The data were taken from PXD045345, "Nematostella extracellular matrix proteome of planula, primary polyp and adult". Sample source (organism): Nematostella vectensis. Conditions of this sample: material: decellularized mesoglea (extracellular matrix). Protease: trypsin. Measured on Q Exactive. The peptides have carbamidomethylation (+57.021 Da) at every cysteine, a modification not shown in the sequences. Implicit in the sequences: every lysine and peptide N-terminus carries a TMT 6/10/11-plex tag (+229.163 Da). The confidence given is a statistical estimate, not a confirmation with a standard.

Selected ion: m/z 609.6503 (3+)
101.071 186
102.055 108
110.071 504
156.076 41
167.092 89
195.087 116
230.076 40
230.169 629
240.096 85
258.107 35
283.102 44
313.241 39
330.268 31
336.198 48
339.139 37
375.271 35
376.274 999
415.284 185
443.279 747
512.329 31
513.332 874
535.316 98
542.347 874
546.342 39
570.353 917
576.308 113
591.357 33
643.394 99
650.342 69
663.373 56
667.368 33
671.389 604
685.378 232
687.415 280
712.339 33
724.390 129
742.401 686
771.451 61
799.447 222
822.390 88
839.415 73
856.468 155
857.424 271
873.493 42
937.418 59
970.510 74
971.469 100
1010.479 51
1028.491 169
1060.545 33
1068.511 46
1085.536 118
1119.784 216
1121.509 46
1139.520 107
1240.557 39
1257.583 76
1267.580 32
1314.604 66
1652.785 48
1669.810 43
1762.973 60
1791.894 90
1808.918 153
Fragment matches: [(376.274, "y1 +K"), (513.332, "y2 +H"), (570.353, "y3 +G"), (685.378, "y4 +D"), (742.401, "y5 +G"), (857.424, "y6 +D"), (971.469, "y7 +N"), (1028.491, "y8 +G"), (443.279, "b2 +NV"), (542.347, "b3 +V"), (671.389, "b4 +E"), (799.447, "b5 +Q"), (856.468, "b6 +G"), (970.510, "b7 +N"), (1085.536, "b8 +D"), (1257.583, "b10 +GD"), (1314.604, "b11 +G"), (667.368, "y4-H2O"), (724.390, "y5-H2O"), (839.415, "y6-H2O"), (1010.479, "y8-H2O"), (1139.520, "y9-NH3"), (1267.580, "y10-H2O"), (1068.511, "b8-NH3"), (1240.557, "b10-NH3"), (415.284, "a2"), (643.394, "a4"), (771.451, "a5"), (167.092, "int. GH-CO"), (195.087, "int. GH"), (230.076, "int. ND"), (240.096, "int. EQ-H2O"), (258.107, "int. EQ"), (101.071, "imm. Q"), (102.055, "imm. E"), (110.071, "imm. H"), (230.169, "whole tag")]
Candidate peptides:
1. NVVEQGNDGDGHK - firm, 99%
PTMs: only the fixed ones
Chemical formula: C70[13C]8H125N21[15N]2O27
Precursor error: -1.8 ppm
Share of listed intensity explained: 84%
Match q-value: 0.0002
Taxon: Nematostella vectensis
Precursor neutral mass: 1825.929 Da